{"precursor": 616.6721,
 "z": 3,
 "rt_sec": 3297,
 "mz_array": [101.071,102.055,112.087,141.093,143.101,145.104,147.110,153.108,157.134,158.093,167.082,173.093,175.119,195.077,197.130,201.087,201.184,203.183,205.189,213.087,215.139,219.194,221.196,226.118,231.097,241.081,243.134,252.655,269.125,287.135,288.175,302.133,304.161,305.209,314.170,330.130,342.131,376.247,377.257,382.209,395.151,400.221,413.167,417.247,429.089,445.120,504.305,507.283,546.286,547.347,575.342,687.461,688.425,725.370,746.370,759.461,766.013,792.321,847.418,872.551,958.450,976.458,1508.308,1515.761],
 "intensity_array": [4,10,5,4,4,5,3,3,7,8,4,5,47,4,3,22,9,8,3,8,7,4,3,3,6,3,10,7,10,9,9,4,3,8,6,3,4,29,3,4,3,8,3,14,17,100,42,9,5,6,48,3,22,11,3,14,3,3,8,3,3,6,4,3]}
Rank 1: (itraq8)-AQALAIETEAELER (confidence 99%)
Modifications: an iTRAQ 8-plex tag on the N-terminus
Mass error: +0.1 ppm
Intensity explained: 59%
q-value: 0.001
Source protein: Major vault protein (Mvp, Q62667)
Peak identities:
  175.119 y1
  304.161 y2
  417.247 y3
  546.286 y4
  746.370 y6
  847.418 y7
  976.458 y8
  376.247 b1
  504.305 b2
  575.342 b3
  688.425 b4
  759.461 b5
  872.551 b6
  158.093 y1-NH3
  287.135 y2-NH3
  400.221 y3-NH3
  958.450 y8-H2O
  547.347 a3
  173.093 int(EA-CO)
  201.087 int(EA)
  213.087 int(ET-H2O)
  215.139 int(IE-CO)
  231.097 int(ET)
  243.134 int(IE)
  302.133 int(TEA)
  314.170 int(AIE)
  330.130 int(EAE)
  101.071 immonium Q
  102.055 immonium E
  112.087 immonium R-NH3
  305.209 cleaved tag
  377.257 b1 iso1

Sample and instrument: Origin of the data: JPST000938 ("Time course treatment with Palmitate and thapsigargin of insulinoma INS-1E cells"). The sample was prepared from Rattus rattus. Protein digestion was performed with trypsin. Instrument: LTQ Orbitrap Velos; fragmentation: HCD.